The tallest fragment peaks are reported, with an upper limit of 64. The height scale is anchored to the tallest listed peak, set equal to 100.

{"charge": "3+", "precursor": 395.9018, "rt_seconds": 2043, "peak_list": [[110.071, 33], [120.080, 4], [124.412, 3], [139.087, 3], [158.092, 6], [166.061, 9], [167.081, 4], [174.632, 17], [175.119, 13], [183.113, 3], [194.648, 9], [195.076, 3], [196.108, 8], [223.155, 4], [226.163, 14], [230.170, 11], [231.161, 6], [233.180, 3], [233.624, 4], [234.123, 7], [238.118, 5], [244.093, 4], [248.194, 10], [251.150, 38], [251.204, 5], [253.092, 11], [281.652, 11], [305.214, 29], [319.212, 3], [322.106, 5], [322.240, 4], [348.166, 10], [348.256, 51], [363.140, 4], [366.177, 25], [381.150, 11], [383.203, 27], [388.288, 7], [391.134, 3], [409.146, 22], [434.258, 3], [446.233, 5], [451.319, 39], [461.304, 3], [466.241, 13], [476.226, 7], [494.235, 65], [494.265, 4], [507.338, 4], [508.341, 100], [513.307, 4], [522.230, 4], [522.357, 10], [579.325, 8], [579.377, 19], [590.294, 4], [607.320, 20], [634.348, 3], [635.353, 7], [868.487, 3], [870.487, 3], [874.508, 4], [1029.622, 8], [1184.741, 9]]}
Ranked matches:
  (ac)-SRPPPTGK(tmtpro) (confidence 85%)
PTMs: acetylation on the N-terminus and a TMTpro tag on K8 | Molecular formula: C46[13C]7H89N13[15N]2O15 | Error: -0.2 ppm | Explained intensity: 29% | Cleavages seen: 3 of 7 | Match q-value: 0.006 | Protein's organism: Rattus norvegicus | Order not fixed by the main ion series: S1-P3, P4-T6
Assigned peaks: y1^2+ = 226.163; tag ion = 305.214; b3-NH3 = 366.177; b3 = 383.203; y1 = 451.319; y2 = 508.341

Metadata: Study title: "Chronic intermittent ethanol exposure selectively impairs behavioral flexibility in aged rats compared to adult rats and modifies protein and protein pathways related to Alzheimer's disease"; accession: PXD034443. Sample: Rattus norvegicus. Conditions of this sample: material: hippocampus; time: aged (70 weeks old at start); extract: phosphopeptide enrichment; tmt mix: ethanol gavage and water gavage rats; fraction: 11. The enzyme used for digestion was trypsin. Source instrument: Q Exactive HF.